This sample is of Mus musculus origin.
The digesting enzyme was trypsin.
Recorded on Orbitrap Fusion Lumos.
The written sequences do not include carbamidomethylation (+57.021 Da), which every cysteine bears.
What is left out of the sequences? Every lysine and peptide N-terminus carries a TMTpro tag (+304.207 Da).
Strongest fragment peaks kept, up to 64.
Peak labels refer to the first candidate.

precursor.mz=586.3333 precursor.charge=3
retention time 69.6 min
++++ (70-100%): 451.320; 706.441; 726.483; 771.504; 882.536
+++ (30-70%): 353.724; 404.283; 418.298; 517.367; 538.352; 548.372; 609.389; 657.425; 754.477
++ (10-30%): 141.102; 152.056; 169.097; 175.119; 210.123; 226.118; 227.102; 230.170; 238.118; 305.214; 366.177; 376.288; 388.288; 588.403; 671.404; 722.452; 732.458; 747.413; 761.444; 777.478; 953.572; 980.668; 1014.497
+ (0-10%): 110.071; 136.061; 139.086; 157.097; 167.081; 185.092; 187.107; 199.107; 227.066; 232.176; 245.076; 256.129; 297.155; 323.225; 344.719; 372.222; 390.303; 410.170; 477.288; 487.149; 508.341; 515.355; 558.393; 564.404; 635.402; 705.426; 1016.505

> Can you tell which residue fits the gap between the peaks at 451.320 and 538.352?
That is a gap of 87.032, so it matches serine (S) (residue mass 87.032).

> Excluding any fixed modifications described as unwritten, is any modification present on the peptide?
Yes, it has phosphorylation on S4.

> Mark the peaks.
* 451.32 = y1
* 538.35 = y2
* 609.39 = y3
* 706.44 = y4
* 353.72 = y4 2+
* 777.48 = y5
* 404.28 = b1
* 517.37 = b2
* 588.40 = b3
* 344.72 = y4-H2O 2+
* 657.43 = b4-H3PO4
* 754.48 = b5-H3PO4
* 882.54 = b6-H3PO4
* 953.57 = b7-H3PO4
* 376.29 = a1
* 141.10 = int. AP-CO
* 169.10 = int. AP
* 226.12 = int. PQ
* 238.12 = int. PAS-H2O
* 256.13 = int. PAS
* 297.16 = int. PQA
* 305.21 = tag ion

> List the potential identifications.
VIAS[Phospho]PQAPASK, confident

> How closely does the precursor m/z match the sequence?
The expected m/z is 586.3333, making the error 0.0 ppm.